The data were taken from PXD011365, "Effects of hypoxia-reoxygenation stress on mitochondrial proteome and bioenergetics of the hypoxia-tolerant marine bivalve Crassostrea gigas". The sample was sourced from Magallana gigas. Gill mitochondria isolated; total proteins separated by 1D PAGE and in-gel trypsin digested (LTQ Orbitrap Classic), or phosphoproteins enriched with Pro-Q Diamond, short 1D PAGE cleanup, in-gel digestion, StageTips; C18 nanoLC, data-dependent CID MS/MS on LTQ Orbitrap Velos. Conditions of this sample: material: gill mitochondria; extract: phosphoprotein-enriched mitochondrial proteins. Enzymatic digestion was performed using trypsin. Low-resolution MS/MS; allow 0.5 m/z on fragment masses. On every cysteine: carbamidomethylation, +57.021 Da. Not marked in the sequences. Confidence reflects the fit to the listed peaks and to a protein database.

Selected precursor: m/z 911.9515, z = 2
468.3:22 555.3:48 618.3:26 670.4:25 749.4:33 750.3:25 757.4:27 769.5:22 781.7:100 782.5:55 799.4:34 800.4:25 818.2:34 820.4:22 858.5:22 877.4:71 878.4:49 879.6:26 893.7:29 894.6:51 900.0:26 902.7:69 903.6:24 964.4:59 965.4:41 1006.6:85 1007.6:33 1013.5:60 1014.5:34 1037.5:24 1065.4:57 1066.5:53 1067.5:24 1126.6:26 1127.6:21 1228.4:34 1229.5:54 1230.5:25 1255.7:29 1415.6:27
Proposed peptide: LGSFYEIVDEDSPVPR
Certainty: 90%
Modifications: none
Formula: C82H123N19O28
Bond coverage: 7 of 15
Precursor neutral mass: 1821.888 Da
Stretches of unproven order: L1-Y5, V8-D9, P13-R16
Assigned peaks:
468.3  y4
555.3  y5
670.4  y6
799.4  y7
902.7  prec-H2O++
1006.6  b9-H2O
1007.6  b9-H2O isotope
1013.5  y9
1014.5  y9 isotope
1126.6  y10
1127.6  y10 isotope
1255.7  y11